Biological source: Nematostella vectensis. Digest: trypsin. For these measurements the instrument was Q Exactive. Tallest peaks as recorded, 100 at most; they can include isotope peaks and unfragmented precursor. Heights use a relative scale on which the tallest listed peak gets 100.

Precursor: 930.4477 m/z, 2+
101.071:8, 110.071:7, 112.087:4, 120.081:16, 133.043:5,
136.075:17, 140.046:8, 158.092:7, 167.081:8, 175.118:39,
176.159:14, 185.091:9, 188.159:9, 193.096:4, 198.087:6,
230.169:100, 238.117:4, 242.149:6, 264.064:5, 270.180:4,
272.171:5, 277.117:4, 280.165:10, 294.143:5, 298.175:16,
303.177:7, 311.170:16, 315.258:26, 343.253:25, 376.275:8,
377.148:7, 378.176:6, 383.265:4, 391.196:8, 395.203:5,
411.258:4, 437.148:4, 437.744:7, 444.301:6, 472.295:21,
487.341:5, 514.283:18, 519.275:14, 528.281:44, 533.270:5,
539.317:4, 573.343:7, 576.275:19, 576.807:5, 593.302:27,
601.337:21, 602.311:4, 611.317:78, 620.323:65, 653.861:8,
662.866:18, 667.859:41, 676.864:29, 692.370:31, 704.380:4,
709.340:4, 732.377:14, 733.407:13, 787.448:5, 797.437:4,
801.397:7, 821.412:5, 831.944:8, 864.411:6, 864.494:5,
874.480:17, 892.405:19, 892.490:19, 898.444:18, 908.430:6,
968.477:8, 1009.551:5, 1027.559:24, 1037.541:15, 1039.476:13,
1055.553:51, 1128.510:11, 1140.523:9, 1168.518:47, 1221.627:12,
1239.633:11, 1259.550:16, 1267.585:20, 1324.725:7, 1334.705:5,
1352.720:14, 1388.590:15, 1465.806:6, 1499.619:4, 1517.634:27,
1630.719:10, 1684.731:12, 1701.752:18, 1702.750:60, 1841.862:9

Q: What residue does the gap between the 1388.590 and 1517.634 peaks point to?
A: The spacing comes out at 129.044. That corresponds to glutamate (E), residue mass 129.043.

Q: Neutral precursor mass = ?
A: The value is 1858.881 Da, the product of (m/z − 1.00728) and 2.

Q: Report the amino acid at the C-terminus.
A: Arginine, i.e. R.

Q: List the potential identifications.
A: (+229.16)-IEEMC(+57.02)FEVPTGYR
How sure: 0.99

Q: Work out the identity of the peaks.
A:
  175.118 y_1
  395.203 y_3
  593.302 y_5
  692.370 y_6
  821.412 y_7
  968.477 y_8
  1128.510 y_9
  1259.550 y_10
  1388.590 y_11
  1517.634 y_12
  343.253 b_1
  472.295 b_2
  601.337 b_3
  732.377 b_4
  892.405 b_5
  1039.476 b_6
  1168.518 b_7
  1267.585 b_8
  158.092 y_1-NH3
  378.176 y_3-NH3
  576.275 y_5-NH3
  1499.619 y_12-H2O
  315.258 a_1
  444.301 a_2
  573.343 a_3
  704.380 a_4
  864.411 a_5
  1140.523 a_7
  280.165 internal VPT-H2O
  298.175 internal VPT
  437.148 internal C(+57.02)FE
  112.087 R-NH3 immonium
  120.081 F immonium
  133.043 C(cam) immonium
  136.075 Y immonium
  230.169 whole tag